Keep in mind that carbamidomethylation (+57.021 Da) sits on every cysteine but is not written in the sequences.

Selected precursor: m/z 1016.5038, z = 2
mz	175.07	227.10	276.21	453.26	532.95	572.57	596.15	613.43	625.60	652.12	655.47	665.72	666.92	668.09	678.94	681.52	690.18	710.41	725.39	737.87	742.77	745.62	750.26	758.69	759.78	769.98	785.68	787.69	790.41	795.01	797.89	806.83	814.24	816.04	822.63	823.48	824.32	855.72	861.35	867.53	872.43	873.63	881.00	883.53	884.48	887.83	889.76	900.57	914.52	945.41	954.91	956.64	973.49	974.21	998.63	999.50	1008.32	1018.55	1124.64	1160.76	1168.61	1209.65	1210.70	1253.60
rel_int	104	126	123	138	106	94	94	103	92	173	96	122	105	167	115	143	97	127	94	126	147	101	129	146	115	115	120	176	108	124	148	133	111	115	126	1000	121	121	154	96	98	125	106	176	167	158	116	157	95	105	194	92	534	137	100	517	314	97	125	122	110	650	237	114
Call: SRIPVPEEVSDPAYETSR
How sure: fairly high
Other candidates: none close
Formula: C87H138N24O32
Theoretical neutral mass: 2030.9909 Da
Mass error: +1.1 ppm
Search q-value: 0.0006
Neutral mass: 2030.993 Da
Stretches of unproven order: R2-E7, V9-D11, P12-A13, Y14-S17
Peaks accounted for:
mz,ion
175.07,y1
227.10,b2-NH3
655.47,y5
823.48,y7
824.32,y7 iso1
973.49,y17²⁺
1008.32,prec-NH3²⁺
1124.64,y10
1209.65,b11
1210.70,b11 iso1
1253.60,y11

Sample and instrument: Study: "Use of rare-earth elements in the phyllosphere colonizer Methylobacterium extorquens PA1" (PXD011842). Source organism: Methylorubrum extorquens PA1. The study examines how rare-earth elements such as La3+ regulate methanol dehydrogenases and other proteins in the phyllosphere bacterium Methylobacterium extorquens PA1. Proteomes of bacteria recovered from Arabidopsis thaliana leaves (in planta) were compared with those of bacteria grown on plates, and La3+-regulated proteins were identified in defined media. The sample: strain: PA1; material: bacterial cells. The peptides come from proteins digested with trypsin. Spectra from Orbitrap Fusion, fragmentation method HCD. Expect fragment mass errors of up to 0.5 m/z.